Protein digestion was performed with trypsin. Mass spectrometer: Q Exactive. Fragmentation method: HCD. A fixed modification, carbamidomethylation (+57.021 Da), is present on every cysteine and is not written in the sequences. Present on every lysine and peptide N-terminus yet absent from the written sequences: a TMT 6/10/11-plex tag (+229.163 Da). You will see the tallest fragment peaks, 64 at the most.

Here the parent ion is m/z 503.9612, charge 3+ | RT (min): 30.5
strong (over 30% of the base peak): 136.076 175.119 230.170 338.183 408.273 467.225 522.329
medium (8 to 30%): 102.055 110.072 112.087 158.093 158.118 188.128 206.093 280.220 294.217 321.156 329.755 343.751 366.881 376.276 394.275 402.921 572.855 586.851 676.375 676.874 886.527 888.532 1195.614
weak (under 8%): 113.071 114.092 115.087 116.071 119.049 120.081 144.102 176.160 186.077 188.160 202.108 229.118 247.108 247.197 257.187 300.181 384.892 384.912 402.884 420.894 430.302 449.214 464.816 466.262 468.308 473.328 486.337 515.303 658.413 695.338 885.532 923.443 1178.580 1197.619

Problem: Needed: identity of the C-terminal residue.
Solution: The residue is arginine (R).

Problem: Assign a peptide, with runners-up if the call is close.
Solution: KVELDEYR
Assignment confidence: very strong
Also possible: none found

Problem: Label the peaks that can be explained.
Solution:
522.329  b5^2+
338.183  y2
230.170  intact tag
175.119  y1
136.076  immonium Y
408.273  b3^2+
467.225  y3
158.093  y1-NH3
586.851  b6^2+
112.087  immonium R-NH3
294.217  b1^2+
321.156  y2-NH3
102.055  immonium E
343.751  b2^2+
464.816  b4^2+
229.118  internal VE
923.443  y7
695.338  y5
449.214  y3-H2O

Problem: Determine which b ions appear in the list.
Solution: b1, b2, b3, b4, b5 and b6.

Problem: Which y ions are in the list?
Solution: y1, y2, y3, y5 and y7.